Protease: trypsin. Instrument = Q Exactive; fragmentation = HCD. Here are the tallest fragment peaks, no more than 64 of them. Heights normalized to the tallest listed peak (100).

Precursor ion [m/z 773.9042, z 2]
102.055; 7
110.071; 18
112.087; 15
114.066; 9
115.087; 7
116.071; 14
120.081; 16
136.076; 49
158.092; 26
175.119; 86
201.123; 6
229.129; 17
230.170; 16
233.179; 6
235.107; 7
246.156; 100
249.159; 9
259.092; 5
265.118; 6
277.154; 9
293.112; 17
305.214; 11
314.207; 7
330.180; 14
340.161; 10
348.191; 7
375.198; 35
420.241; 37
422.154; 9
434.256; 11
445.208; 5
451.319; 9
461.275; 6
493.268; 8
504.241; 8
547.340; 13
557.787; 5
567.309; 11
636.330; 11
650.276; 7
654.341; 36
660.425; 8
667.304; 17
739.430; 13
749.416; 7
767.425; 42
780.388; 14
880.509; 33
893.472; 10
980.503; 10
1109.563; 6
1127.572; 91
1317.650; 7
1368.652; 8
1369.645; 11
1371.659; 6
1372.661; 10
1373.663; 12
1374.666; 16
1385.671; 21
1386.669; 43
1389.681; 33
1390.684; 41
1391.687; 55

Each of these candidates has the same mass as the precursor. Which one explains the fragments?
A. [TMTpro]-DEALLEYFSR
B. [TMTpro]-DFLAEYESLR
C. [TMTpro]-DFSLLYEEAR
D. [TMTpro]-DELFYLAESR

Best fit: C
The matched b and y ions number 3 for A, 5 for B, 14 for C and 3 for D.

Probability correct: 99%
Fragment ions:
  102.055 immonium E
  112.087 immonium R-NH3
  120.081 immonium F
  136.076 immonium Y
  158.092 y1-NH3
  175.119 y1
  201.123 internal SL
  229.129 y2-NH3
  235.107 internal FS
  246.156 y2
  249.159 internal LY-CO
  259.092 internal EE
  265.118 internal YE-CO
  277.154 internal LY
  293.112 internal YE
  305.214 cleaved tag
  314.207 internal SLL
  330.180 internal FSL-H2O
  348.191 internal FSL
  375.198 y3
  420.241 b1
  422.154 internal YEE
  461.275 internal FSLL
  504.241 y4
  567.309 b2
  636.330 b3-H2O
  650.276 y5-NH3
  654.341 b3
  667.304 y5
  739.430 a4
  749.416 b4-H2O
  767.425 b4
  780.388 y6
  880.509 b5
  893.472 y7
  980.503 y8
  1109.563 y9-H2O
  1127.572 y9